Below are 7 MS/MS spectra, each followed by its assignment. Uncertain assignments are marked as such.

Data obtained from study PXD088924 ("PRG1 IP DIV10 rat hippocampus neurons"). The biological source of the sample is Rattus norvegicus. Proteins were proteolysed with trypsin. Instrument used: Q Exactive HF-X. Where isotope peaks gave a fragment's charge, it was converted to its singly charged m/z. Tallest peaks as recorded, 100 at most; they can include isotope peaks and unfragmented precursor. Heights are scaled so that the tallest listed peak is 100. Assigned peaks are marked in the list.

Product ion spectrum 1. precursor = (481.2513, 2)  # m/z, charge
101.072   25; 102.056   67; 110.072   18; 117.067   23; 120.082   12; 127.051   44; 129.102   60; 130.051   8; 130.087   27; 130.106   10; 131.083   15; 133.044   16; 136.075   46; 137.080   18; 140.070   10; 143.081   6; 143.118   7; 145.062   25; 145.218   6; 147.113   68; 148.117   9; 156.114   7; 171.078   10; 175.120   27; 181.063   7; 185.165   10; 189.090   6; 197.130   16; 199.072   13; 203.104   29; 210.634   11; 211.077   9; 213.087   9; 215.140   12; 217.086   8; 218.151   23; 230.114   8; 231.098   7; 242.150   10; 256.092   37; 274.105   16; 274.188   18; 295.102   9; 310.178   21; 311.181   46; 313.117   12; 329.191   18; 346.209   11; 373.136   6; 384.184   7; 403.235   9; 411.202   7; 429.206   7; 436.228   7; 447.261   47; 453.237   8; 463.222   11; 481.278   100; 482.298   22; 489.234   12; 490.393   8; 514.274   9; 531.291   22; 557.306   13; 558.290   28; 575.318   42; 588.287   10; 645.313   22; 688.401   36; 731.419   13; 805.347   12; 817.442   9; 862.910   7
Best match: no reliable match
Precursor neutral mass: 960.488 Da

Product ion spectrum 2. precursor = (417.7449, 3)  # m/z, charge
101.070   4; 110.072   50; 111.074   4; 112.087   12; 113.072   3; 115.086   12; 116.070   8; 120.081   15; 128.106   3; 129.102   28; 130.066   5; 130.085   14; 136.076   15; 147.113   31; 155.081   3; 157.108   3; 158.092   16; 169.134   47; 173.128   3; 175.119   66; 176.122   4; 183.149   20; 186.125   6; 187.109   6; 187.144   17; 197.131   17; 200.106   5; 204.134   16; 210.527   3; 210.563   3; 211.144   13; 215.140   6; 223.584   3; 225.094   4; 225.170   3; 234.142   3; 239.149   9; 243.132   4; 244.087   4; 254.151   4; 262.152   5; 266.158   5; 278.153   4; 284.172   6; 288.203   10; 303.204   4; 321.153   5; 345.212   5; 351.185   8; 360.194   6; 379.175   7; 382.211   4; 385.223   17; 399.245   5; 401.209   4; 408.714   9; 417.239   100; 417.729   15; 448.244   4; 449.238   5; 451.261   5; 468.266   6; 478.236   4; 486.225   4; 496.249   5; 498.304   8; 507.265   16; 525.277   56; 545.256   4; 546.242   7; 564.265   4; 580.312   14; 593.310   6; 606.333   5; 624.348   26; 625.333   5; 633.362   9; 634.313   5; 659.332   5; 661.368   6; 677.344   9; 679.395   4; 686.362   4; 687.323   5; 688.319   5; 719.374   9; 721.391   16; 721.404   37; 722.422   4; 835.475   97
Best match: no reliable match
Precursor neutral mass: 1250.213 Da

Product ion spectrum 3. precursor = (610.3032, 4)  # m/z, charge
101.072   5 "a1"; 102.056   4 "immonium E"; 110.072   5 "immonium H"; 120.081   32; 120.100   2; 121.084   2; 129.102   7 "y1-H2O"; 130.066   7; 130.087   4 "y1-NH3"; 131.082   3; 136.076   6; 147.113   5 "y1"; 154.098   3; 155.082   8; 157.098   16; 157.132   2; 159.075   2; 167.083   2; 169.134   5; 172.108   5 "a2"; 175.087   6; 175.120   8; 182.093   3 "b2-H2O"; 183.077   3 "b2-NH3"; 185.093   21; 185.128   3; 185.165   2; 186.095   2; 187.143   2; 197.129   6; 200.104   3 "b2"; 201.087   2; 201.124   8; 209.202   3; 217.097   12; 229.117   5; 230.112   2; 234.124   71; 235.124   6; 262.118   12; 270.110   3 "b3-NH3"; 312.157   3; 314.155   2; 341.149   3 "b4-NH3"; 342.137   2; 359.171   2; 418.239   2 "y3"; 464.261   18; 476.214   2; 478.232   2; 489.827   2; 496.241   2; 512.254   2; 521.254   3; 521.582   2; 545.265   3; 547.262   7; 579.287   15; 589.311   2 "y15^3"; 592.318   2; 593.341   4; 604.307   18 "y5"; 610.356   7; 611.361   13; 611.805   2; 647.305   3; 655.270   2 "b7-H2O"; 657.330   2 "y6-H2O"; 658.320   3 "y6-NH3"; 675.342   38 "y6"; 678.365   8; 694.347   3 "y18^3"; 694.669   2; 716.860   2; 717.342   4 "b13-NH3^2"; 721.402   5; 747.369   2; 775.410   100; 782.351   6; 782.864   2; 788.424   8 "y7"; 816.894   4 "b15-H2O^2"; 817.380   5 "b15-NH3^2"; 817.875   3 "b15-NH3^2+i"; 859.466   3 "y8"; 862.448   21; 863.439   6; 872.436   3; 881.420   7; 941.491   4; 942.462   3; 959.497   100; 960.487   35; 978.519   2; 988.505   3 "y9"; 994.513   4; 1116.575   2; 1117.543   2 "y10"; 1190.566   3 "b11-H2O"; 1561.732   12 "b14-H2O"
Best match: QASAAEDHIRELEEALAGERDK (confidence 0.99)
Elemental formula: C100H164N32O39
Matched intensity: 20%
Cleavages seen: 11 of 21
Protein's organism: Rattus norvegicus
Precursor neutral mass: 2437.184 Da

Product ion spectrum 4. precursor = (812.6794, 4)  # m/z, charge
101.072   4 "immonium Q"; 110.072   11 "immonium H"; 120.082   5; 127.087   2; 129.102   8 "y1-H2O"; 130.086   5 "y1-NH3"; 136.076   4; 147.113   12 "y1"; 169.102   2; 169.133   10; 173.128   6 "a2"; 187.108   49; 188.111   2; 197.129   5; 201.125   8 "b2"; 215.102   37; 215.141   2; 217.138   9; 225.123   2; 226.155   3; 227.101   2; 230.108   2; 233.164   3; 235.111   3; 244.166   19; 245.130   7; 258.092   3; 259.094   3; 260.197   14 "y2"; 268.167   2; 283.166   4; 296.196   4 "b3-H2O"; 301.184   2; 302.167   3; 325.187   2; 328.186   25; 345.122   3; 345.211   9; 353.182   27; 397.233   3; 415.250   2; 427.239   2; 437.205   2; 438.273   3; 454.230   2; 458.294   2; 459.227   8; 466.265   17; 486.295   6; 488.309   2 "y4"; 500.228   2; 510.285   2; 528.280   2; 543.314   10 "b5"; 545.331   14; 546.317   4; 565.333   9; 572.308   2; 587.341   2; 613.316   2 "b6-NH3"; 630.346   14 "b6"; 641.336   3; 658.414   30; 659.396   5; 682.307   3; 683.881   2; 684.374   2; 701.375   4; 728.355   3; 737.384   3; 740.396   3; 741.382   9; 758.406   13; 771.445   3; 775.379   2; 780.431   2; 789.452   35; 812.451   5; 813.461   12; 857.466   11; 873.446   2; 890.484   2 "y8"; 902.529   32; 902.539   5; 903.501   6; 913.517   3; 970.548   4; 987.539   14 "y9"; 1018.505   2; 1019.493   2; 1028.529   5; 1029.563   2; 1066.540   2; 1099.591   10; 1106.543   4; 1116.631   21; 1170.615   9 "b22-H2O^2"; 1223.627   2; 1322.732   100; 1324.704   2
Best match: LSLTQSDISHIGSMRVEGIVHPTTAEIDLK (confidence 0.90)
Elemental formula: C140H235N39O47S
Matched intensity: 15%
Cleavages seen: 8 of 29
Protein's organism: Rattus norvegicus
Precursor neutral mass: 3246.688 Da

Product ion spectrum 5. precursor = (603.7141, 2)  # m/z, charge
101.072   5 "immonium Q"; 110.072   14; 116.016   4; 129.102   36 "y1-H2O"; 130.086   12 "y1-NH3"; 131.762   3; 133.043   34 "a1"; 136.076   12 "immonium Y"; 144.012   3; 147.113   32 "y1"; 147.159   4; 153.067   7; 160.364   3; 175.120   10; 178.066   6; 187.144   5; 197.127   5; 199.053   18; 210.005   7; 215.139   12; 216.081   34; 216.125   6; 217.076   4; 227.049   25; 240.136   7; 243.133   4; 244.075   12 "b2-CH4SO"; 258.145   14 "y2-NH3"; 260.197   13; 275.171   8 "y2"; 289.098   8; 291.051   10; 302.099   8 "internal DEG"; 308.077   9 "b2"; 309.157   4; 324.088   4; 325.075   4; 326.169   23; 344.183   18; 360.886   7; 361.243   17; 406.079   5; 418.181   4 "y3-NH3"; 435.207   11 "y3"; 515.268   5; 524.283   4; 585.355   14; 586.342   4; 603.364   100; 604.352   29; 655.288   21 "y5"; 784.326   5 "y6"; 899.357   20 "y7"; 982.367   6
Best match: C[Carbamidomethyl]M[Oxidation]DEGYC[Carbamidomethyl]QK (confidence 0.99)
Elemental formula: C46H71N13O19S3
Matched intensity: 35%
Cleavages seen: 6 of 8
Protein's organism: Rattus norvegicus
Precursor neutral mass: 1205.414 Da

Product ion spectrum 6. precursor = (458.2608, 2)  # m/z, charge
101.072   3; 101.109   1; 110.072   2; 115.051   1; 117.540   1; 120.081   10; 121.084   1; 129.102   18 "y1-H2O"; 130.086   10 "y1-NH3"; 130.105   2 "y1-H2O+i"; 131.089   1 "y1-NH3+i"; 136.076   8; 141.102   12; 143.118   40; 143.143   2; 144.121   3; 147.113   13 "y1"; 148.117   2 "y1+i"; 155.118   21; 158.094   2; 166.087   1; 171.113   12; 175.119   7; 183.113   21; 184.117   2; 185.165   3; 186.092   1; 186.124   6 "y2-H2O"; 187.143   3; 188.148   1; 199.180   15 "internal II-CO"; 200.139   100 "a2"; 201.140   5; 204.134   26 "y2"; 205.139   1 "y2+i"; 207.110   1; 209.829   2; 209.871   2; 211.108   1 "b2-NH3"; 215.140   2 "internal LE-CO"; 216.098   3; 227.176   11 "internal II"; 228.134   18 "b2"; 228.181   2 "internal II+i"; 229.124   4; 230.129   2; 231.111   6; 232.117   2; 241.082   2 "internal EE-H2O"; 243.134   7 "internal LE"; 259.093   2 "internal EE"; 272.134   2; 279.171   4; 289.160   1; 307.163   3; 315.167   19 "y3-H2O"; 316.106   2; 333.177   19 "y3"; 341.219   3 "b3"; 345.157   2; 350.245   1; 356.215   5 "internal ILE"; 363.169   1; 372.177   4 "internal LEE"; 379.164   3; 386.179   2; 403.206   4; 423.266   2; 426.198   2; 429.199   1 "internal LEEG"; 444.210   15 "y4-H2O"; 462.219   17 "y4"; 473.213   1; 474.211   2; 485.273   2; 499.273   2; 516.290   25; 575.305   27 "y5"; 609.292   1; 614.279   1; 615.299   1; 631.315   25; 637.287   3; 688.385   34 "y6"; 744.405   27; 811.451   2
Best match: NIILEEGK (confidence 0.95)
Elemental formula: C40H70N10O14
Matched intensity: 56%
Cleavages seen: 6 of 7
Precursor neutral mass: 914.507 Da

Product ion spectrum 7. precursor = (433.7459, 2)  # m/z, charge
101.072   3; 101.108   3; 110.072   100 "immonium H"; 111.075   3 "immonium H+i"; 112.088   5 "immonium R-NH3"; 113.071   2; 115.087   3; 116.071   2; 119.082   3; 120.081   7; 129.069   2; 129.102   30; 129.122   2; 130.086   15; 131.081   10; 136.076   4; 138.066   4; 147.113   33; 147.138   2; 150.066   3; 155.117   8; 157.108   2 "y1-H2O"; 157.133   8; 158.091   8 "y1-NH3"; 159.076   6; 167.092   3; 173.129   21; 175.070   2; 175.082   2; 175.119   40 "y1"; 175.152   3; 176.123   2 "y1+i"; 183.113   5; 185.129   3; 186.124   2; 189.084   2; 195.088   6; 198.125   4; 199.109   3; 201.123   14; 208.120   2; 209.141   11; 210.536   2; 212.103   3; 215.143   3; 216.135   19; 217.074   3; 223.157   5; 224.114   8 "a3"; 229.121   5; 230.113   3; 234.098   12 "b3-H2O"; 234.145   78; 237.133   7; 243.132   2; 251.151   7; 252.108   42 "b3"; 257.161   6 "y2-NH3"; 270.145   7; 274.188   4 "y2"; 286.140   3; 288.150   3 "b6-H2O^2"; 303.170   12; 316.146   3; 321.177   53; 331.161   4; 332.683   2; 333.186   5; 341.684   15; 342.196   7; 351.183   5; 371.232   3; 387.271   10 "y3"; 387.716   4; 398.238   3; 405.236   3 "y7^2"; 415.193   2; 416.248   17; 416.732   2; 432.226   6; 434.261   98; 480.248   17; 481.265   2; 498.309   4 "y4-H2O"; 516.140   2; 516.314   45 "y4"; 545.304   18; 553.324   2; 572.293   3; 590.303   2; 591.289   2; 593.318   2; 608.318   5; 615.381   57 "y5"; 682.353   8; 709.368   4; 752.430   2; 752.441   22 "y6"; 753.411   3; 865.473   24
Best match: GGHVEIVR (confidence 0.98)
Elemental formula: C37H63N13O11
Matched intensity: 34%
Cleavages seen: 7 of 7
Protein's organism: Rattus norvegicus
Precursor neutral mass: 865.477 Da